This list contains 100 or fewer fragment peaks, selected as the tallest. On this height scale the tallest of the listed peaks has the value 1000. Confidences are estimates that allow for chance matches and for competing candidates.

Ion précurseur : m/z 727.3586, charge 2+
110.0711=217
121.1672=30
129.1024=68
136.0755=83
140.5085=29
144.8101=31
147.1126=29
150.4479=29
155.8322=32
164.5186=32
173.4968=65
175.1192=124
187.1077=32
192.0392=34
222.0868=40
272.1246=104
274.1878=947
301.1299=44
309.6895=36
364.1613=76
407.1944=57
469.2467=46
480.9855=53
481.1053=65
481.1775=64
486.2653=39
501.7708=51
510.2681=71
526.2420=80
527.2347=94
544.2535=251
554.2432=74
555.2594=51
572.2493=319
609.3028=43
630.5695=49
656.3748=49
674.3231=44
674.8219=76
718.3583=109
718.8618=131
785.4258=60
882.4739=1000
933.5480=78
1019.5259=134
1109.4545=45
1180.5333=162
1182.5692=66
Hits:
1. EAAYHPEVAPDVR (confidence 99%)
Elemental formula: C64H96N18O21 | Precursor error: +2.0 ppm | Bonds covered: 8 of 12 | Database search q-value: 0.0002 | From protein: Talin-1 (TLN1, Q9Y490) | Position in protein: 2221-2233 | Precursor neutral mass: 1452.703 Da | Order taken from the database: E1-A3, V8-A9, P10-D11
Ion assignments: 110.0711 -> imm. H; 136.0755 -> imm. Y; 175.1192 -> y1; 272.1246 -> b3; 274.1878 -> y2; 301.1299 -> int YH; 364.1613 -> int HPE; 469.2467 -> y4-NH3; 486.2653 -> y4; 510.2681 -> y9(2+); 544.2535 -> a5; 554.2432 -> b5-H2O; 572.2493 -> b5; 656.3748 -> y6; 718.3583 -> prec-H2O(2+); 718.8618 -> prec-H2O(2+)+i; 785.4258 -> y7; 882.4739 -> y8; 1019.5259 -> y9; 1180.5333 -> b11

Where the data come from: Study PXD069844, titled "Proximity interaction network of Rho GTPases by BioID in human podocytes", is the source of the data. The sample was sourced from Homo sapiens. Sample conditions: material: immortalized podocytes, streptavidin pulldown; treatment: BioID bait Rac1; genotype: nucleotide-free mutant. Protease: trypsin. Instrument: Orbitrap Fusion.